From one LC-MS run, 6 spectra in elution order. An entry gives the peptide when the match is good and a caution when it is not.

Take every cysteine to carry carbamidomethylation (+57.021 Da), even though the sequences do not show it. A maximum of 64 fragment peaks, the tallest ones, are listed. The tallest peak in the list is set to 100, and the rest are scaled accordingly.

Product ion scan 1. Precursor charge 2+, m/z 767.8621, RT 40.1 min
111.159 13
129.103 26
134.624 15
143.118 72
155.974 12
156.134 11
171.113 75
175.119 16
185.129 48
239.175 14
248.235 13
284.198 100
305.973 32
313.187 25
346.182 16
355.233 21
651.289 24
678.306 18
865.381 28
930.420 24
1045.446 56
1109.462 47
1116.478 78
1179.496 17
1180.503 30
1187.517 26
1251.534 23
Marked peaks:
- y1, 175.119
- y3, 346.182
- y6, 651.289
- y8, 865.381
- y10, 1109.462
- y11, 1180.503
- y12, 1251.534
- b2, 171.113
- b3, 284.198
- b4, 355.233
- a2, 143.118
- internal LA, 185.129
Top hit: GILAADES[Formyl]VGTM[Oxidation]GNR
Estimated confidence: very likely
Not ruled out: none in contention

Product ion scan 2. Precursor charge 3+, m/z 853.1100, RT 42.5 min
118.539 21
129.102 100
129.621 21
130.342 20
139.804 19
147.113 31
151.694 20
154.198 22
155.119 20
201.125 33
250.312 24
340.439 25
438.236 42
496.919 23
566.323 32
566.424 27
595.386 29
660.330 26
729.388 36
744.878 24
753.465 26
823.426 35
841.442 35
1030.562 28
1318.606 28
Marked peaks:
- y1, 147.113
- y3, 438.236
- y4, 566.323
- y5, 729.388
- y8, 1030.562
- y12^2, 744.878
- b9, 841.442
- y1-H2O, 129.102
- b9-H2O, 823.426
- a2, 201.125
Top hit: EVAGKGDALVAGGICQTSIYKYQK isolated at M+1
Estimated confidence: very likely
Not ruled out: none in contention

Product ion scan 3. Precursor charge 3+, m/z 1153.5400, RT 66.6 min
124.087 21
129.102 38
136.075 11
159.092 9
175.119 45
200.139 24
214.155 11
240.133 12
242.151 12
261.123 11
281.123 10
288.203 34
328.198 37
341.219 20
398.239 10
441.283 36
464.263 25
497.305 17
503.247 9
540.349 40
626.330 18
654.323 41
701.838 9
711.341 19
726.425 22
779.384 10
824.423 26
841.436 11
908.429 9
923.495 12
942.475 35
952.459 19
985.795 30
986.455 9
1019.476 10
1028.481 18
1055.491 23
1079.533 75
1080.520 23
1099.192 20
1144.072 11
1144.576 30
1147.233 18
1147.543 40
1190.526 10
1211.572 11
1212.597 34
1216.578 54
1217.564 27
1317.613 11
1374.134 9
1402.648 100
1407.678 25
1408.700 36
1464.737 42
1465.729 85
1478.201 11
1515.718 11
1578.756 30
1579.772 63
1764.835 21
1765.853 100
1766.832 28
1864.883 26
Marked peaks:
- y1, 175.119
- y2, 288.203
- y6, 841.436
- y7, 942.475
- y8, 1079.533
- b2, 261.123
- b4, 503.247
- imm. Y, 136.075
- imm. W, 159.092
Top hit: YPIEHGVVTNWDDMEKIWYHTFYNELR isolated at M+3
Estimated confidence: toss-up
Not ruled out: YPIEHGVVTN[Deamidated]WDDMEKIWYHTFYNELR isolated at M+2 (long shot)
Deamidation and a 13C precursor both add about 1 Da.

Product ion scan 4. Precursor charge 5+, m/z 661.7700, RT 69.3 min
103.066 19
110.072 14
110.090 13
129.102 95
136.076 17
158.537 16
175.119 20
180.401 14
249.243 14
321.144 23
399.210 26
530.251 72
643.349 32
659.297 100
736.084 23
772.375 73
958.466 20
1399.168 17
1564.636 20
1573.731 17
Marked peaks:
- y1, 175.119
- y3, 399.210
- y4, 530.251
- y5, 659.297
- y6, 772.375
- y8, 958.466
- y5-H2O^2, 321.144
- imm. H, 110.072
- imm. Y, 136.076
Top hit: LPHSVLLEIQKELLDYKGVGISVLEMSHR isolated at M+1
Estimated confidence: toss-up
Not ruled out: none in contention

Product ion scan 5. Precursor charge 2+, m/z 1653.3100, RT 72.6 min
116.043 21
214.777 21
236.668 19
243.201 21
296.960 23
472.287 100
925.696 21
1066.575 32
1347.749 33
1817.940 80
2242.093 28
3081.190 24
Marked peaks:
- y4, 472.287
- y10, 1066.575
- y13, 1347.749
- y19, 1817.940
Top hit: LFSYMYSTAPTPQPGTGGTPLAGFGYGLPISR isolated at M+1
Estimated confidence: toss-up
Not ruled out: LFSYMYSTAPTPQ[Deamidated]PGTGGTPLAGFGYGLPISR (long shot)
Deamidation and a 13C precursor both add about 1 Da.

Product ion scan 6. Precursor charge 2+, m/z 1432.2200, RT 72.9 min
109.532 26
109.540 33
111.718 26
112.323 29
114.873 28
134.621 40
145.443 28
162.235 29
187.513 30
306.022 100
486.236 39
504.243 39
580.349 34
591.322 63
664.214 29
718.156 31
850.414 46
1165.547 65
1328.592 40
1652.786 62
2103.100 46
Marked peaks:
- y5, 591.322
- y7, 850.414
- y9, 1165.547
- y10, 1328.592
- b5-H2O, 504.243
Top hit: SLYSAISLFNNPVKYWEMQPATFR isolated at M+1
Estimated confidence: toss-up
Not ruled out: SLYSAISLFN[Deamidated]NPVKYWEMQPATFR (long shot)
Deamidation and a 13C precursor both add about 1 Da.

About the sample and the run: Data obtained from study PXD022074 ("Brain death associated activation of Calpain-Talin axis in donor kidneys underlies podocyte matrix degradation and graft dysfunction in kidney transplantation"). Sample source (organism): Homo sapiens. Biopsies homogenised in RIPA with inhibitors; pools of five per outcome separated by SDS-PAGE, lanes cut into horizontal slices, in-gel reduction, alkylation and trypsin digestion; nano-UHPLC-MS/MS on Q Exactive HF, label-free. Recorded for this sample: run type: fraction series; material: kidney cortex biopsy, pooled; fraction: gel slice 15. The protease used was trypsin. Run on Q Exactive HF.